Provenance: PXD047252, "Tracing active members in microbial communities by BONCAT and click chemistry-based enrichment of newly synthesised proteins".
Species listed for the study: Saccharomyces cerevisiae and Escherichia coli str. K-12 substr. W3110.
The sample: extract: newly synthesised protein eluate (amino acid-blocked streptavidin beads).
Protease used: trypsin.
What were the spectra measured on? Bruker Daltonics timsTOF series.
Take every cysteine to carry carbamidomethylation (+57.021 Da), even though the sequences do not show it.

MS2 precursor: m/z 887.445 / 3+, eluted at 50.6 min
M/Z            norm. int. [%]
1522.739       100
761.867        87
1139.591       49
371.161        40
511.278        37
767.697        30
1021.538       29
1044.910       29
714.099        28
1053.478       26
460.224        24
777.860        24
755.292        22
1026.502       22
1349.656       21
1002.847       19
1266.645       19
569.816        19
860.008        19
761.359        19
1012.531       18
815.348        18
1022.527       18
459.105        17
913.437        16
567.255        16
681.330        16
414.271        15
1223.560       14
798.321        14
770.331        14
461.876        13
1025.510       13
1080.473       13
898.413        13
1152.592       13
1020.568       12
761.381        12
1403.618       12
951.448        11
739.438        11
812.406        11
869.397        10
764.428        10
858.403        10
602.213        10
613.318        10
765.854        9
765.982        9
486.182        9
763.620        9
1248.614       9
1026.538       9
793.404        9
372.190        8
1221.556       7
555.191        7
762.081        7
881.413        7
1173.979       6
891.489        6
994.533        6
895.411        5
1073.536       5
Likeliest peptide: IVDAQGNDVLIPGTDMPAQ[+0.9840]YFLPGK, 0.25; or IVDAQGN[+0.9840]DVLIPGTDMPAQYFLPGK, 0.25
Localization is not certain.
Precursor neutral mass: 2659.313 Da
Interpreted peaks, assuming the first:
mz,ion
414.271,y4
1021.538,y9
511.278,y9++
1152.592,y10
1522.739,y14
761.867,y14++
1025.510,b10
681.330,b7-NH3
895.411,b9-NH3